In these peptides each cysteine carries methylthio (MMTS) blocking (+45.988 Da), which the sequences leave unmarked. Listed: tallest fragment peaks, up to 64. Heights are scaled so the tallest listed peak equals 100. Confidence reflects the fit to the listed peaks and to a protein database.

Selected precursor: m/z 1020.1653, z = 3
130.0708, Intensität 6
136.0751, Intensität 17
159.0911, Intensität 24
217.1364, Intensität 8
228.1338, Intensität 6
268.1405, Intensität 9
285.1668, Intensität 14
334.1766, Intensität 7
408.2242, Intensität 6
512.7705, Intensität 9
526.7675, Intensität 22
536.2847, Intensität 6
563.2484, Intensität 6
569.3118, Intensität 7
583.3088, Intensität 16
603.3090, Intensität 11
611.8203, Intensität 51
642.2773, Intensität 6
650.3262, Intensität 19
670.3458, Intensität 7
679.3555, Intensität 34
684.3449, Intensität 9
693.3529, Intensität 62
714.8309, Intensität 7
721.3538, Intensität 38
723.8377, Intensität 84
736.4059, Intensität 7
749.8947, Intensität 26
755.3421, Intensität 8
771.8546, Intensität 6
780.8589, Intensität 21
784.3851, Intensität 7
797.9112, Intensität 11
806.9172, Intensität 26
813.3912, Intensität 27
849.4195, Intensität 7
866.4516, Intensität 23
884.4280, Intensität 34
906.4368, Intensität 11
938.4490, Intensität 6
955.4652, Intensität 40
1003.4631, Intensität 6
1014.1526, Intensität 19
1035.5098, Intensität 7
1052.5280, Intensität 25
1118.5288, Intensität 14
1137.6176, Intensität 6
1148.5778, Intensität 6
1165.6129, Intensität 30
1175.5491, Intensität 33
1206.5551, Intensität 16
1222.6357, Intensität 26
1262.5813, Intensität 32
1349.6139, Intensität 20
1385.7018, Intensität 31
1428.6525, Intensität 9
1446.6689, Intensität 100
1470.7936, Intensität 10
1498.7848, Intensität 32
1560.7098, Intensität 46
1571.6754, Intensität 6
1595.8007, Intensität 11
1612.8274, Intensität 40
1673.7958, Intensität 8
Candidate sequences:
- QRPGQGLEWIGRIAPGSGSTYYNEM[Oxidation]FK	55%
Fragment ions: 136.0751 is imm Y | 159.0911 is imm W | 268.1405 is b2-NH3 | 285.1668 is b2 | 526.7675 is b9 2+ | 583.3088 is b10 2+ | 603.3090 is b11-NH3 2+ | 611.8203 is b11 2+ | 849.4195 is b8-NH3 | 866.4516 is b8 | 1035.5098 is b9-NH3 | 1052.5280 is b9 | 1137.6176 is a10 | 1148.5778 is b10-NH3 | 1165.6129 is b10 | 1222.6357 is b11

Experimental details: Proteolysis was carried out with trypsin. The experiment used LTQ Orbitrap Elite as its mass spectrometer.